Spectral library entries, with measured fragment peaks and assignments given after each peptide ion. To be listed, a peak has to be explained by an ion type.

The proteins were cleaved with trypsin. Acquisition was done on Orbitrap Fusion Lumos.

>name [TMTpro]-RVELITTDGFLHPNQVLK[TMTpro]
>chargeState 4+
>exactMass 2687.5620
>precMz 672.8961
* [718.906:1.000] = b10^2+
* [564.403:0.899] = y2
* [110.071:0.795] = H immonium
* [645.372:0.791] = b9^2+
* [451.320:0.718] = y1
* [775.447:0.589] = b11^2+
* [340.161:0.421] = internal-PNQ
* [663.472:0.369] = y3
* [616.861:0.369] = b8^2+
* [1002.626:0.326] = y6
* [1549.888:0.259] = b11
* [791.531:0.207] = y4
* [501.816:0.199] = y6^2+
* [1521.895:0.194] = a11
* [439.230:0.186] = internal-PNQV
* [212.103:0.183] = internal-PN
* [1436.806:0.171] = b10
* [1289.735:0.158] = b9
* [120.081:0.140] = F immonium
* [305.214:0.131] = intact tag
* [905.575:0.127] = y5
* [1232.716:0.125] = b8
* [774.505:0.106] = y4-NH3
* [345.216:0.104] = b3^2+
* [1408.807:0.089] = a10
* [563.320:0.088] = b12^3+ isotope
* [243.109:0.086] = internal-NQ
* [493.304:0.075] = y6-NH3^2+
* [561.837:0.070] = y7-NH3^2+
* [235.119:0.068] = internal-HP
* [508.823:0.065] = b6^2+
* [562.987:0.060] = b12^3+
* [401.759:0.057] = b4^2+
* [458.301:0.049] = b5^2+
* [915.590:0.047] = b5
* [342.177:0.043] = internal-NQV
$$$$
Estimated confidence: confident

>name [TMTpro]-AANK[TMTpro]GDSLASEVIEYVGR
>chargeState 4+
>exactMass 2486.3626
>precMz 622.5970
* [626.860:1.000] = b7^2+
* [736.396:0.592] = y6
* [617.853:0.472] = b7-H2O^2+
* [583.344:0.376] = b6^2+
* [494.271:0.302] = y4
* [826.954:0.266] = b11^2+
* [497.321:0.245] = b4^2+
* [1051.538:0.237] = y9
* [305.214:0.229] = intact tag
* [175.119:0.224] = y1
* [418.243:0.224] = y7^2+
* [718.923:0.190] = b9^2+
* [835.461:0.150] = y7
* [1122.572:0.113] = y10
$$$$
Estimated confidence: confident

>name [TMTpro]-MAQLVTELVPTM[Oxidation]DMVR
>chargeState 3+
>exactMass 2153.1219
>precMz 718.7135
* [635.349:1.000] = b3
* [801.390:0.866] = y7-CH4SO
* [748.433:0.776] = b4
* [865.388:0.620] = y7
* [847.500:0.262] = b5
* [900.462:0.231] = y8-CH4SO
* [1077.588:0.168] = b7
* [405.227:0.154] = y3
* [433.198:0.147] = y7^2+
* [507.290:0.122] = b2
* [1243.633:0.120] = y11-CH4SO
* [1013.546:0.092] = y9-CH4SO
* [964.457:0.083] = y8
* [930.539:0.081] = b6-H2O
* [436.253:0.079] = b1
* [305.214:0.073] = intact tag
* [1059.581:0.065] = b7-H2O
* [948.542:0.055] = b6
* [344.181:0.053] = internal-TEL
* [1142.578:0.048] = y10-CH4SO
* [175.118:0.040] = y1
* [1190.669:0.037] = b8
* [1307.636:0.032] = y11
$$$$
Estimated confidence: probable

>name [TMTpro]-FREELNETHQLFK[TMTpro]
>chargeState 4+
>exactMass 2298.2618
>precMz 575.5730
* [598.386:1.000] = y2
* [662.345:0.909] = b8^2+
* [110.071:0.729] = H immonium
* [451.319:0.666] = y1
* [611.821:0.615] = b7^2+
* [711.471:0.514] = y3
* [530.271:0.460] = b10^3+
* [730.875:0.392] = b9^2+
* [653.340:0.324] = b8-H2O^2+
* [547.300:0.259] = b6^2+
* [487.586:0.163] = b9^3+
* [1323.682:0.159] = b8
* [571.315:0.135] = parent-NH3^4+
* [839.530:0.121] = y4
* [794.904:0.114] = b10^2+
* [822.504:0.101] = y4-NH3
* [214.155:0.078] = internal-QL-CO
* [305.214:0.076] = intact tag
* [239.113:0.076] = internal-TH
* [433.737:0.075] = b4^2+
* [1305.671:0.075] = b8-H2O
* [1222.634:0.075] = b7
* [299.697:0.060] = y2^2+
* [266.124:0.059] = internal-HQ
* [1295.684:0.058] = a8
* [849.441:0.045] = b4-NH3
* [367.171:0.041] = internal-THQ
* [924.979:0.032] = b12^2+
* [1093.593:0.029] = b6
* [211.118:0.026] = internal-TH-CO
* [1194.647:0.025] = a7
* [242.149:0.024] = internal-QL
* [866.464:0.021] = b4
* [304.695:0.020] = b2^2+
$$$$
Estimated confidence: confident

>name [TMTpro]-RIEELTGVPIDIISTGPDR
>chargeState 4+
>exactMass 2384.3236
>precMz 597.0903
* [601.856:1.000] = b8^2+
* [764.437:0.886] = b11^2+
* [632.299:0.586] = y6
* [552.321:0.580] = b7^2+
* [326.170:0.456] = internal-PID
* [745.386:0.224] = y7
* [1202.705:0.169] = b8
* [444.220:0.167] = y4
* [545.266:0.157] = y5
* [1103.635:0.111] = b7
* [973.491:0.111] = y9
* [305.215:0.101] = intact tag
* [1174.705:0.082] = a8
* [175.119:0.078] = y1
* [650.382:0.075] = b9^2+
* [229.118:0.074] = internal-ID
* [387.197:0.074] = y3
* [201.123:0.073] = internal-IS
* [427.194:0.062] = y4-NH3
* [370.172:0.058] = y3-NH3
* [183.149:0.057] = internal-PI-CO
* [523.811:0.057] = b6^2+
* [858.465:0.048] = y8
* [416.745:0.040] = b4^2+
* [897.472:0.038] = y17-H2O^2+
* [211.144:0.025] = internal-PI
* [1527.878:0.024] = b11
* [270.108:0.023] = internal-GPD
$$$$
Estimated confidence: confident

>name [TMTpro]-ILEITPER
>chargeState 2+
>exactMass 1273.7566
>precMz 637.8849
* [660.424:1.000] = b3
* [384.187:0.791] = y3-NH3
* [418.298:0.711] = b1
* [857.470:0.671] = y7
* [175.119:0.666] = y1
* [615.345:0.652] = y5
* [773.508:0.531] = b4
* [874.556:0.499] = b5
* [401.214:0.419] = y3
* [305.214:0.354] = intact tag
* [390.303:0.282] = a1
* [531.381:0.279] = b2
* [1100.648:0.204] = b7
* [502.261:0.199] = y4
* [744.387:0.153] = y6
* [485.232:0.141] = y4-NH3
* [856.547:0.118] = b5-H2O
* [628.884:0.107] = parent-H2O^2+
* [745.510:0.079] = a4
$$$$
Estimated confidence: confident